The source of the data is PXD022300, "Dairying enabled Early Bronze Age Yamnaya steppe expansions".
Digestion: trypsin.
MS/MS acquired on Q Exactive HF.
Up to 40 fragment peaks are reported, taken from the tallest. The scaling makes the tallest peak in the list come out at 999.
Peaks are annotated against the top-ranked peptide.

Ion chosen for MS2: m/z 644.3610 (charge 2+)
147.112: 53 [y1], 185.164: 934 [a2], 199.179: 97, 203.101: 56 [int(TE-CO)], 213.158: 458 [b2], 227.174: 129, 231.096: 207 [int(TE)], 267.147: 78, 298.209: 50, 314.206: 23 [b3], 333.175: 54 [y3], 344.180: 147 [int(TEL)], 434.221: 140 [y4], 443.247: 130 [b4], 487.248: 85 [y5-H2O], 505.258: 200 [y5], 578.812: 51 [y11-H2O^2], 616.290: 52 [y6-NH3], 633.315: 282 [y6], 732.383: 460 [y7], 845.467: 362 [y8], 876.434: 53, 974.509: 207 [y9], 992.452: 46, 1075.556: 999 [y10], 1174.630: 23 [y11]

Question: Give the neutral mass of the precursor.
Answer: 1286.707 Da, obtained as 2 × (m/z − 1.00728).

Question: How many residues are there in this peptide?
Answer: Peptide length = 12 residues.

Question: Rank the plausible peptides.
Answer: IVTELVQATGEK
Certainty: 99%

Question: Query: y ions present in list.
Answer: y1, y3, y4, y5, y6, y7, y8, y9, y10 and y11.

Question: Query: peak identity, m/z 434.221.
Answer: Ion y4 is the peak at m/z 434.221: the last 4 residues (TGEK), charge 1+.